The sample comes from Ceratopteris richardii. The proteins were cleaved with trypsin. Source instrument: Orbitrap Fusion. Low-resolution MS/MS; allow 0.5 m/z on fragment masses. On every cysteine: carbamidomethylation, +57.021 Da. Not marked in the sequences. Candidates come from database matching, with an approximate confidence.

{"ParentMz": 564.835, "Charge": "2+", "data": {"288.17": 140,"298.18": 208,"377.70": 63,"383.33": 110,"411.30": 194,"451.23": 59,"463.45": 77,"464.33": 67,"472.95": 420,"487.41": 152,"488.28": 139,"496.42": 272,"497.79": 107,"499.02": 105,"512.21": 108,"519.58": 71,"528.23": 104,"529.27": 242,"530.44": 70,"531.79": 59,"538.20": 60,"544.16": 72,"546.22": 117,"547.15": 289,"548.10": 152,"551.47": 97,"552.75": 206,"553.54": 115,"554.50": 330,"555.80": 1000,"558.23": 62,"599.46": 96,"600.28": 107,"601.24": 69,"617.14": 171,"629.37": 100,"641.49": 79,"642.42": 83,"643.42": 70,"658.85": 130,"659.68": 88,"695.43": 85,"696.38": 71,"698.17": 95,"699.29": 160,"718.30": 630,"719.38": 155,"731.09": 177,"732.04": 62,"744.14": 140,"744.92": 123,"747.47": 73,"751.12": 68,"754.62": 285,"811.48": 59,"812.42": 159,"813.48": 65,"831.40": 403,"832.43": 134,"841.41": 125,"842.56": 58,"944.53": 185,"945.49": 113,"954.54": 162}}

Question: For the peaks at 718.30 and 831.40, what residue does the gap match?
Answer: The difference is 113.10, which corresponds to leucine or isoleucine (L/I), residue mass 113.08.

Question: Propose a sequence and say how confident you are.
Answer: ALLLTEEAIR (prob. 0.99)

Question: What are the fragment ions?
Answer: y2 = 288.17; y4 = 488.28; y6 = 718.30; y7 = 831.40; y8 = 944.53; y8 2+ = 472.95; y9 2+ = 529.27; b3 = 298.18; b4 = 411.30; b6 = 641.49; b8 = 841.41; b9 = 954.54; y5-NH3 = 600.28; a4 = 383.33; precursor-H2O 2+ = 555.80; y6 iso1 = 719.38; y7 iso1 = 832.43; b8 iso1 = 842.56; y8 iso1 = 945.49

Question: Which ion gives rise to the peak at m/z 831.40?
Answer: At m/z 831.40: y7, corresponding to the last 7 residues (LTEEAIR), charge 1+.

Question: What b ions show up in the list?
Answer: b3, b4, b6, b8 and b9.

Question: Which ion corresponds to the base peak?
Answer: The ion precursor-H2O 2+ accounts for m/z 555.80: the whole peptide after loss of water.

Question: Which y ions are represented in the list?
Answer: y2, y4, y6, y7, y8 and y9.